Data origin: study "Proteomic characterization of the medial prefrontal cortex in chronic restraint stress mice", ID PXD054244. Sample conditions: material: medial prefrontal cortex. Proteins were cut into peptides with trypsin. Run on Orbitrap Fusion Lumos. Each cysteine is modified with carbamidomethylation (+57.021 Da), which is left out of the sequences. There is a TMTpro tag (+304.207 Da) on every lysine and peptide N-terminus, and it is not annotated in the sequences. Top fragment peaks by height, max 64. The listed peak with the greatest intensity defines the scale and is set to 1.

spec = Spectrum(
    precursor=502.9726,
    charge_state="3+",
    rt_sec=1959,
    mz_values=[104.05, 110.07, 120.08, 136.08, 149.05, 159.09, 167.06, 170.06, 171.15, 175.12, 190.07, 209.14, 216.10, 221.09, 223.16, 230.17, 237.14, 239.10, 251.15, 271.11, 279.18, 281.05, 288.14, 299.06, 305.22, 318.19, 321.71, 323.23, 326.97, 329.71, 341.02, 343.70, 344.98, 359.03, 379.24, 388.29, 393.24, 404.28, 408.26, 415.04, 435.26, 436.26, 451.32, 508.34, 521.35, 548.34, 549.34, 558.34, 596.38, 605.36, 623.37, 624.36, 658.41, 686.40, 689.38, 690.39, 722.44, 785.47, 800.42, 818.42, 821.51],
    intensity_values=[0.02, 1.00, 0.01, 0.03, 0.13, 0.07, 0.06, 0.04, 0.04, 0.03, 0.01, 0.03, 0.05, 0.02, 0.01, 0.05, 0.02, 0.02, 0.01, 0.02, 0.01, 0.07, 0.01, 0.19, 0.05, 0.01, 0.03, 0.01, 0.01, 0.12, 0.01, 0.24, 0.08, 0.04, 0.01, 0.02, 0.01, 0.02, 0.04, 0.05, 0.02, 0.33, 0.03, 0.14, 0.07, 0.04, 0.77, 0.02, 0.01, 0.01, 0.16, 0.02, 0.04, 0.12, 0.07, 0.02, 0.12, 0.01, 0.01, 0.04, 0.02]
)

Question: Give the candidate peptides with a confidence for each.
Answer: MLHVVDGK
Confidence: 99%

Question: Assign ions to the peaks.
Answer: 451.32 is y1, 508.34 is y2, 623.37 is y3, 722.44 is y4, 821.51 is y5, 436.26 is b1, 549.34 is b2, 686.40 is b3, 343.70 is b3 2+, 785.47 is b4, 393.24 is b4 2+, 605.36 is y3-H2O, 408.26 is a1, 521.35 is a2, 658.41 is a3, 209.14 is int. HV-CO, 223.16 is int. LH-CO, 237.14 is int. HV, 251.15 is int. LH, 104.05 is imm(M), 110.07 is imm(H), 305.22 is cleaved tag

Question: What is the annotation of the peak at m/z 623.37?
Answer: m/z 623.37, ion y3, the last 3 residues (DGK), charge 1+.